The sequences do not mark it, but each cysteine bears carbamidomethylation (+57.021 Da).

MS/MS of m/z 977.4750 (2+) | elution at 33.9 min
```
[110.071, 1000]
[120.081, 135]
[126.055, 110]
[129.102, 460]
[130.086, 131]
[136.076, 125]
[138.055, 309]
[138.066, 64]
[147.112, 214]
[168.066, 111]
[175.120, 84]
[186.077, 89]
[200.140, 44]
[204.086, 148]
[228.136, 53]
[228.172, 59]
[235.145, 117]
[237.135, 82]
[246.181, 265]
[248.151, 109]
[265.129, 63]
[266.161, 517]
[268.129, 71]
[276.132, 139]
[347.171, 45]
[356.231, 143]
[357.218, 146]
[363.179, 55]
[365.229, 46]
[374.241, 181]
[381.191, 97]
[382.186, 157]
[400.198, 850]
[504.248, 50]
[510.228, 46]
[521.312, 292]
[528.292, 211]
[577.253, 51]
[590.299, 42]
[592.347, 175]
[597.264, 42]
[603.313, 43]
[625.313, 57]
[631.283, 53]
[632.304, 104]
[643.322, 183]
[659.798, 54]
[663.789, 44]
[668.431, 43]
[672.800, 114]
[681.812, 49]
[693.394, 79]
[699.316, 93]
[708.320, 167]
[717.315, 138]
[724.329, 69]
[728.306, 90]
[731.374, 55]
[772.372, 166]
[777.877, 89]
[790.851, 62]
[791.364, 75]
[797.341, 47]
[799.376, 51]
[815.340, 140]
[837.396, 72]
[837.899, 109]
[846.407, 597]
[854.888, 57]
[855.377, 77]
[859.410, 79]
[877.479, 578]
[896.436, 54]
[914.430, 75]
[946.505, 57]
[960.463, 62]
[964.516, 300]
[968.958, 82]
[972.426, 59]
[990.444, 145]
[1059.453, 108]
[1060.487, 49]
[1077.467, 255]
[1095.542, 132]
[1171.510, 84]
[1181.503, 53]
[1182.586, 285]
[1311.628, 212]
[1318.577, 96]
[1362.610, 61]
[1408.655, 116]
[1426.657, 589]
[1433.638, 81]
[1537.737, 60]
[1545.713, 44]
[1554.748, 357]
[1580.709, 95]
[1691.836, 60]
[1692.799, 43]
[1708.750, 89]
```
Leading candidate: YVHKDESMSPSTAFQVK
Posterior probability: 0.99
Could also be: none in contention
Modified residues: none
Formula: C86H132N22O28S
Theoretical neutral mass: 1952.9302 Da
Share of listed intensity explained: 80%
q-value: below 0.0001
Protein: Contactin-1 (CNTN1, G1SX46)
Taxon: Oryctolagus cuniculus
Residues the ladder does not order: Y1-V2, P10-S11
Assignments:
ion	m/z
y1	147.112
y2	246.181
y3	374.241
y4	521.312
y5	592.347
y6	693.394
y8	877.479
y9	964.516
y10	1095.542
y11	1182.586
y12	1311.628
y13	1426.657
y14	1554.748
y14++	777.877
y15	1691.836
y15++	846.407
b3	400.198
b4	528.292
b5	643.322
b6	772.372
b7	859.410
b8	990.444
b9	1077.467
b11++	631.283
b12	1362.610
b12++	681.812
b13	1433.638
b13++	717.315
b14	1580.709
b14++	790.851
b15	1708.750
b15++	854.888
y1-H2O	129.102
y1-NH3	130.086
y2-H2O	228.172
y3-H2O	356.231
y3-NH3	357.218
y9-H2O	946.505
y13-H2O	1408.655
y14-NH3	1537.737
y15-H2O++	837.396
y15-NH3++	837.899
b3-H2O	382.186
b5-H2O	625.313
b8-H2O	972.426
b9-H2O	1059.453
b12-H2O++	672.800
b13-H2O++	708.320
a2	235.145
precursor-NH3++	968.958
int. QV-CO	200.140
int. QV	228.136
int. VH	237.135
int. HK	266.161
int. FQ	276.132
int. AFQ	347.171
int. VHK	365.229
int. HKD	381.191
int. PSTAF	504.248
int. PSTAFQ	632.304
imm(H)	110.071
imm(F)	120.081
imm(Y)	136.076

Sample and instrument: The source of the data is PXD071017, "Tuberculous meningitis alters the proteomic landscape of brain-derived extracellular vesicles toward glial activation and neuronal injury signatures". Derived from Oryctolagus cuniculus. Experimental condition: material: brain-derived extracellular vesicles. Proteins were proteolysed with trypsin. Acquisition was done on Orbitrap Exploris 240.